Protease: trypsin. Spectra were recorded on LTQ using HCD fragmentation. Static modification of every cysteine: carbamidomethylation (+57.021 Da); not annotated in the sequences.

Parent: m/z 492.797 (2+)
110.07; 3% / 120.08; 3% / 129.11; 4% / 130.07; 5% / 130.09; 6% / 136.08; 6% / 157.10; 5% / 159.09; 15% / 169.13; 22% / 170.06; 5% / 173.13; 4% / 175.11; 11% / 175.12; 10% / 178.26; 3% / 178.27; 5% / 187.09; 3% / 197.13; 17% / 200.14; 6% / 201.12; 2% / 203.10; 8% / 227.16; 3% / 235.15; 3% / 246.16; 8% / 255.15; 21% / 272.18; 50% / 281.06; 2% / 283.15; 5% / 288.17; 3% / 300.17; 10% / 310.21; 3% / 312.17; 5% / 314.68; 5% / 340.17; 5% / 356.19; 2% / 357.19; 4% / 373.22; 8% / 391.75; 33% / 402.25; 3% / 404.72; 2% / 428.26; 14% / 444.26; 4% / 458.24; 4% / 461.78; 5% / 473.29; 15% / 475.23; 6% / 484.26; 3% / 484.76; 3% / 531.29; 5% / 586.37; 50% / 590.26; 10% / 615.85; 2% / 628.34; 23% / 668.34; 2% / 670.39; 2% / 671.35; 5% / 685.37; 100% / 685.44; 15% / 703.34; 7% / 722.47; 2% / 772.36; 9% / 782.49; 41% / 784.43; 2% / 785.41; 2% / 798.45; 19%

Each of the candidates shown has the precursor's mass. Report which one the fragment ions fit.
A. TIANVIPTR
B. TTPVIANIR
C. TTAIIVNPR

TTPVIANIR, candidate B. The counts of b and y ions that match are 2 for A, 8 for B and 5 for C.

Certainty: high, 99%
Annotation: 175.12 y1, 402.25 y3, 473.29 y4, 586.37 y5, 685.44 y6, 782.49 y7, 391.75 y7^2, 203.10 b2, 175.11 a2, 310.21 internal PVI